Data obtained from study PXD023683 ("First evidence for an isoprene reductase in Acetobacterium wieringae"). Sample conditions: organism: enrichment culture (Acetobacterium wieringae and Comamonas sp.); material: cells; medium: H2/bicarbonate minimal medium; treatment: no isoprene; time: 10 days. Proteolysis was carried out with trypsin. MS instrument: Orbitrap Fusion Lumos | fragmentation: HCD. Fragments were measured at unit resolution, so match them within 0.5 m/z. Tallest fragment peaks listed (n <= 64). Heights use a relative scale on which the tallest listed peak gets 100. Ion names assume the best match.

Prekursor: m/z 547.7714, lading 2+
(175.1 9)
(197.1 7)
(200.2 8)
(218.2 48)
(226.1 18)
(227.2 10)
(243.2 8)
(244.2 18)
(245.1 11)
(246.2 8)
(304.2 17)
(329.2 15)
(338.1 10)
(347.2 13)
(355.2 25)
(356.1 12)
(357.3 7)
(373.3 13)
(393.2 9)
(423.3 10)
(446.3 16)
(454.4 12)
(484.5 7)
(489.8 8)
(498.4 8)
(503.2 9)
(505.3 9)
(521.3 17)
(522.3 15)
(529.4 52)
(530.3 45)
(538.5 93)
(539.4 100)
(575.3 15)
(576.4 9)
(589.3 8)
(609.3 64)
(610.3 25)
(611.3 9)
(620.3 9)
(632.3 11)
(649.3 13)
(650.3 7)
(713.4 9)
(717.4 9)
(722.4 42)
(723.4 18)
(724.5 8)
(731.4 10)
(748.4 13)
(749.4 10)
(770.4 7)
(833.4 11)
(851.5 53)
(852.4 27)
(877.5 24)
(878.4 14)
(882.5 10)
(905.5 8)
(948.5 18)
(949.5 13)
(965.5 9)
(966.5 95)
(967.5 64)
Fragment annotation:
* 218.2 = y2
* 347.2 = y3
* 446.3 = y4
* 575.3 = y5
* 722.4 = y6
* 851.5 = y7
* 966.5 = y8
* 244.2 = b2
* 373.3 = b3
* 649.3 = b5
* 748.4 = b6
* 877.5 = b7
* 948.5 = b8
* 200.2 = y2-18
* 329.2 = y3-18
* 833.4 = y7-18
* 226.1 = b2-18
* 355.2 = b3-18
* 632.3 = b5-17
* 731.4 = b6-17
* 538.5 = parent-18^2
* 650.3 = b5 M+1
* 723.4 = y6 M+1
* 852.4 = y7 M+1
* 878.4 = b7 M+1
* 967.5 = y8 M+1
Leading candidate: KDEFEVEAK
Posterior probability: 0.99
PTMs: none
Molecular formula: C48H75N11O18
Precursor mass error: -0.8 ppm
Matched intensity: 54%
Cleavages seen: 8 of 8
Measured neutral mass: 1093.528 Da
Order not shown by the fragments: none